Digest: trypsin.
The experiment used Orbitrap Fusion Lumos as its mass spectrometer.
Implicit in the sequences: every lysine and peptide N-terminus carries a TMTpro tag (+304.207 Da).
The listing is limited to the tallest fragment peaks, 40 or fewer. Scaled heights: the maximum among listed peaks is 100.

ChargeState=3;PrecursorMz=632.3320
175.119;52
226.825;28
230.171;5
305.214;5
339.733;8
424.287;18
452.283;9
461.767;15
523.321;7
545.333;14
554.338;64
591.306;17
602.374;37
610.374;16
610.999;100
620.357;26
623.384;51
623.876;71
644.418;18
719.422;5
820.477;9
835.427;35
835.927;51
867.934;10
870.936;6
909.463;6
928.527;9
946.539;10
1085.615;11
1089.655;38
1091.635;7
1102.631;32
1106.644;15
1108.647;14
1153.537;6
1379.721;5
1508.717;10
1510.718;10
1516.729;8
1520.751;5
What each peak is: 175.119 [y1], 305.214 [whole tag], 339.733 [y3^2+], 424.287 [a1], 452.283 [b1], 461.767 [y5^2+], 523.321 [b2], 610.999 [p-CH4SO^3+], 909.463 [b6-CH4SO], 1153.537 [b8-CH4SO]
Candidate peptides:
1) FATM[Oxidation]SDEDKAR - strong, 90%
Calculated monoisotopic mass: 1893.9752 Da
Precursor error: -0.5 ppm
Matched intensity: 26%
Bond coverage: 5 of 10
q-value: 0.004
Order taken from the database: T3-D6, E7-D8, K9-A10
Probable co-eluting peptide: TVDVTIRR/2 at m/z 632.39, with 620.357 [b3], 644.418 [y5], 719.422 [b4], 820.477 [b5], 1089.655 [b7]